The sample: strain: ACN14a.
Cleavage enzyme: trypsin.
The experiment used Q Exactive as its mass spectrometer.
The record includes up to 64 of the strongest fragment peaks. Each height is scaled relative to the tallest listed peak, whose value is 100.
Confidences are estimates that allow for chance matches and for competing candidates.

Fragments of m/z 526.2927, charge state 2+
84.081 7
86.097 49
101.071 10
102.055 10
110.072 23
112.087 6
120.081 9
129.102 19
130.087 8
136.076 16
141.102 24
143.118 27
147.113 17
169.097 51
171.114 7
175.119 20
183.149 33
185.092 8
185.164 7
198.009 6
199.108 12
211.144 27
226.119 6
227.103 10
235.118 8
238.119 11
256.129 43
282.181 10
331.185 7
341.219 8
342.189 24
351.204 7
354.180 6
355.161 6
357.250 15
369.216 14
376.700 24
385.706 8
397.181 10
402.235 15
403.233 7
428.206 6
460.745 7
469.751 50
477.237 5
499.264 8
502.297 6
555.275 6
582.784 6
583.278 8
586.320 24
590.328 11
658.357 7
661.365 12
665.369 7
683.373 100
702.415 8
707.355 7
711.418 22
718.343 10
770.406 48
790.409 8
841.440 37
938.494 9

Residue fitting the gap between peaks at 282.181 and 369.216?
That is a gap of 87.035, so it matches serine (S) (residue mass 87.032).

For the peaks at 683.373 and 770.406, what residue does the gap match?
Here the gap is 87.033, a match for serine (S) with its residue mass of 87.032.

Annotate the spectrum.
immonium K-NH3 84.081, immonium L/I 86.097, y1-H2O 129.102, y1-NH3 130.087, internal PA-CO 141.102, y1 147.113, internal PA 169.097, a2 183.149, internal SP 185.092, b2 211.144, internal PAS-H2O 238.119, internal PAS 256.129, b3 282.181, a4 341.219, y7^2 342.189, b4-H2O 351.204, b4 369.216, y8-H2O^2 376.700, y8^2 385.706, y4 402.235, y10-H2O^2 460.745, y10^2 469.751, y6 586.320, y7 683.373, y8 770.406, y9 841.440, y10 938.494

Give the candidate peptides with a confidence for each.
LPASPPSPSAK (99%)

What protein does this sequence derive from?
Uncharacterized protein (FRAAL6065, Q0RCY5), residues 86 to 96.

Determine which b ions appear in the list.
b2, b3 and b4.

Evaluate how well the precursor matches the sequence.
Calc. m/z 526.2928, error -0.1 ppm.